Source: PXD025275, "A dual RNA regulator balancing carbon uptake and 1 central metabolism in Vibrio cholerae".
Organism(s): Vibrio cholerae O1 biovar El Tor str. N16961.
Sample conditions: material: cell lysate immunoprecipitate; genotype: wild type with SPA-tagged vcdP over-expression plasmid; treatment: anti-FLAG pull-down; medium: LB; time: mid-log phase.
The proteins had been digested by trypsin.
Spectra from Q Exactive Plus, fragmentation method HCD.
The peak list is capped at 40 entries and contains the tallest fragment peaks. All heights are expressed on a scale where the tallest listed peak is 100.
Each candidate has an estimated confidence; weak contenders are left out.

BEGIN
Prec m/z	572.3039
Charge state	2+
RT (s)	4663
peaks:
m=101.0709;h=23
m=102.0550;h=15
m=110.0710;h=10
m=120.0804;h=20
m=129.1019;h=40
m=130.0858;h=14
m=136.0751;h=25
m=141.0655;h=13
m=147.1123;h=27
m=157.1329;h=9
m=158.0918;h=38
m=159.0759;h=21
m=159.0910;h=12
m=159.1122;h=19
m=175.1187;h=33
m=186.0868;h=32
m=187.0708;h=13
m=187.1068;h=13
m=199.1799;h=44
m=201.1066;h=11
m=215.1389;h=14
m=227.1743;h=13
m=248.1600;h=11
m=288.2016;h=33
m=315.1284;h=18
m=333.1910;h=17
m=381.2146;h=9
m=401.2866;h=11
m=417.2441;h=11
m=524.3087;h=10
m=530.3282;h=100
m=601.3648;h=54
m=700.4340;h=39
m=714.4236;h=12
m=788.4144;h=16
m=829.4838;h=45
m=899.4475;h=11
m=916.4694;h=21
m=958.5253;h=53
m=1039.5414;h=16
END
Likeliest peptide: NAEEVAELLR (confidence 99%)
Modifications: none
Molecular formula: C48H82N14O18
Precursor error: +0.1 ppm
Share of listed intensity explained: 56%
Backbone bonds with an ion: 8 of 9
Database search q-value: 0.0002
Annotated peaks:
y4	530.3282
y5	601.3648
y8	958.5253
y7	829.4838
int. LL-28	199.1799
y6	700.4340
a2	158.0918
y2	288.2016
y1	175.1187
b2	186.0868
b3	315.1284
imm. E	102.0550
int. LL	227.1743
y3	401.2866